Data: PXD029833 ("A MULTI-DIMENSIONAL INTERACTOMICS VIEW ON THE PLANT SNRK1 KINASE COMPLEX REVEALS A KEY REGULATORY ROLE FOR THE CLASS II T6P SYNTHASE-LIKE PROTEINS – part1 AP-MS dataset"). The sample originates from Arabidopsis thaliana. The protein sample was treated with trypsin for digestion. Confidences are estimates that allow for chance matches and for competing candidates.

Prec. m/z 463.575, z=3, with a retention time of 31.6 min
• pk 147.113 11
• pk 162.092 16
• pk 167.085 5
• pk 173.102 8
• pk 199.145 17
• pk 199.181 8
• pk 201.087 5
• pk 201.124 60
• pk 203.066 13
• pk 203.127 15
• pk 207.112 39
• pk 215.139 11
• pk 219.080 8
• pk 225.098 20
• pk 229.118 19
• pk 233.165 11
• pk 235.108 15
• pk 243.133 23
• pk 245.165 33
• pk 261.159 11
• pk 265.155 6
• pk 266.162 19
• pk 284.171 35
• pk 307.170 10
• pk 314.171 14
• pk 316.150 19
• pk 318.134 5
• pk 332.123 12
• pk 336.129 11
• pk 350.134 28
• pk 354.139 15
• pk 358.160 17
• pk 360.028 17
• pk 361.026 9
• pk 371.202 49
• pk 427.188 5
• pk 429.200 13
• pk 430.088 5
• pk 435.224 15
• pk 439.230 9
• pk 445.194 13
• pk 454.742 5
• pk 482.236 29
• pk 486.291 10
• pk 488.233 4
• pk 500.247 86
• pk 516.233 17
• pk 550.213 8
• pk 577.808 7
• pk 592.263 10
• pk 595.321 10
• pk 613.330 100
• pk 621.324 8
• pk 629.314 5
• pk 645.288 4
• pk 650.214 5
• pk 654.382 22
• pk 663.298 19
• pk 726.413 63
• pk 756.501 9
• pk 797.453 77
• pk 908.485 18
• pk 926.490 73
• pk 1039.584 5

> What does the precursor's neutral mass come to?
First m/z − 1.00728, then × 3: 1387.703 Da.

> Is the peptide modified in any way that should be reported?
No reportable modification.

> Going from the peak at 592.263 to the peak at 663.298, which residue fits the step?
For a gap of 71.035, the match is alanine (A), with residue mass 71.037.

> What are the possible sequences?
{"FSDIEALIESHK": "99%"}

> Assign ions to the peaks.
- y1, 147.113
- int EA, 201.087
- int DI-CO, 201.124
- int SD, 203.066
- a2, 207.112
- int IE-CO, 215.139
- int SH, 225.098
- int DI, 229.118
- b2, 235.108
- int IE, 243.133
- y2-H2O, 266.162
- y2, 284.171
- y5²⁺, 307.170
- int IEA, 314.171
- int SDI, 316.150
- b3-H2O, 332.123
- int ESH-H2O, 336.129
- b3, 350.134
- int ESH, 354.139
- int DIE, 358.160
- y3, 371.202
- int DIEA, 429.200
- int SDIE, 445.194
- y8-H2O²⁺, 454.742
- y4-H2O, 482.236
- y4, 500.247
- y10²⁺, 577.808
- b5, 592.263
- y5-H2O, 595.321
- y5, 613.330
- y11²⁺, 621.324
- b6-H2O, 645.288
- b6, 663.298
- y6, 726.413
- y7, 797.453
- y8-H2O, 908.485
- y8, 926.490
- y9, 1039.584

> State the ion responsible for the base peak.
The m/z 613.330 peak is y5, meaning the last 5 residues (IESHK), charge 1+.

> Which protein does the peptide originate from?
Pentatricopeptide repeat-containing protein At2g18520, mitochondrial (At2g18520, Q9ZU67), residues 83 to 94 (not unique: other genes encoding it, 2).

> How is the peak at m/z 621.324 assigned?
m/z 621.324: y11²⁺, the last 11 residues (SDIEALIESHK), charge 2+.

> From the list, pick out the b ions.
b2, b3, b5 and b6.